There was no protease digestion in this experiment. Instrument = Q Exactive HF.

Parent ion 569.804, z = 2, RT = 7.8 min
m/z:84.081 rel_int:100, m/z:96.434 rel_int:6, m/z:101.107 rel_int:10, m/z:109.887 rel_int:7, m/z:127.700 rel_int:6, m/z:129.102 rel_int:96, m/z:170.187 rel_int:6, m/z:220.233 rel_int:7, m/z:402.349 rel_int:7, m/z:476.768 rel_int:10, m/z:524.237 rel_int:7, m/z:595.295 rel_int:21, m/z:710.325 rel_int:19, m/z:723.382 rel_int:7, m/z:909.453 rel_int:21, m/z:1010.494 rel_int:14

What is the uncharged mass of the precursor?
1137.593 Da, found by subtracting 1.00728 from the m/z and multiplying the difference by 2.

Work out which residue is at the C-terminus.
Tryptophan [W].

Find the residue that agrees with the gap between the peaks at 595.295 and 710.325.
The step is 115.030; aspartate (D) has residue mass 115.027 and matches it.

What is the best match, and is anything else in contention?
KTAKDSFRW (firm)

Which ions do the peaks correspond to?
* 595.295 = y4
* 710.325 = y5
* 909.453 = y7
* 1010.494 = y8
* 101.107 = a1
* 84.081 = immonium K-NH3

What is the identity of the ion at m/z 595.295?
m/z 595.295 is y4: the last 4 residues (SFRW), charge 1+.

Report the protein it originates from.
C-type lectin domain family 18 member A (CLEC18A, A5D8T8), residues 376 to 384; number of other genes with the same peptide: 2.

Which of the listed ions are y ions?
y4, y5, y7 and y8.